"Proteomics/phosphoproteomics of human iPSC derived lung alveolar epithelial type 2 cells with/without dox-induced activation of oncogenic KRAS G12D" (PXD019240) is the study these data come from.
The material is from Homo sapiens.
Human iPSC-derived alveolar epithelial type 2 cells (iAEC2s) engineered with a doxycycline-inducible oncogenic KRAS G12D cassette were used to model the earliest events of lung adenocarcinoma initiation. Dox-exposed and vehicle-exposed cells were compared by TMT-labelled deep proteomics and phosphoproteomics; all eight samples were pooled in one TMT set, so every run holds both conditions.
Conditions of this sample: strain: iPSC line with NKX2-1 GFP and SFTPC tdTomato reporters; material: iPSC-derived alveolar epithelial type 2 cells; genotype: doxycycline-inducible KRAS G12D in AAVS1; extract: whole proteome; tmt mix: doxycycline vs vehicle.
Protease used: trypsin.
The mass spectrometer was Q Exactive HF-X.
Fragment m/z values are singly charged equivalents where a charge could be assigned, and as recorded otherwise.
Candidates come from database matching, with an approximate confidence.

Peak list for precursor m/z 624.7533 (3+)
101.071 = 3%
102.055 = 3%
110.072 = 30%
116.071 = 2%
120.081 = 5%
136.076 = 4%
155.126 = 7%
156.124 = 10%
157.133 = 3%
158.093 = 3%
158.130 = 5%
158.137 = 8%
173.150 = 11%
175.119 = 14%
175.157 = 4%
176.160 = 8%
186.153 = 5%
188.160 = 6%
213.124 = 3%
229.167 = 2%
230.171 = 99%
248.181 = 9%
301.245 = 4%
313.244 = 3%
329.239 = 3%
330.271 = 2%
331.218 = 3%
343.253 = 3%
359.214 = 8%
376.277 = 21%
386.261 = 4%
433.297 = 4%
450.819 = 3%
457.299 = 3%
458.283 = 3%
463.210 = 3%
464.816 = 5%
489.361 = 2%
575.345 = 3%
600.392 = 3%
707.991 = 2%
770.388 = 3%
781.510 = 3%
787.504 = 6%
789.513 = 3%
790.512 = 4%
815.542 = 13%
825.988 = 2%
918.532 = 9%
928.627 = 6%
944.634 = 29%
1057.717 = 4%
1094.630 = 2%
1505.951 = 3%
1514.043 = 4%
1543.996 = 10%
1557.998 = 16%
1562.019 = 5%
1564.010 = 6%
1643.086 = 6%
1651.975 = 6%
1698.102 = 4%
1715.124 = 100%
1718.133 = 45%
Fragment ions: 376.277 is y1 +K[TMT6plex]; 433.297 is y2 +G; 944.634 is y5 +PGK[TMT6plex]; 1057.717 is y6 +L; 707.991 is y7^2 +K[TMT6plex]; 1514.043 is y8 +V; 359.214 is b1 +[TMT6plex]-E; 458.283 is b2 +V; 815.542 is b3 +K[TMT6plex]; 928.627 is b4 +L; 464.816 is b4^2; 331.218 is a1; 102.055 is imm E; 230.171 is whole tag
First choice: [TMT6plex]-EVK[TMT6plex]LPGK[TMT6plex]GK[TMT6plex], confident, 99%
Intensity explained: 33% | Bond coverage: 6 of 8 | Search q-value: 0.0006 | Source protein: Heterochromatin protein 1-binding protein 3 (HP1BP3, Q5SSJ5) | Organism: Homo sapiens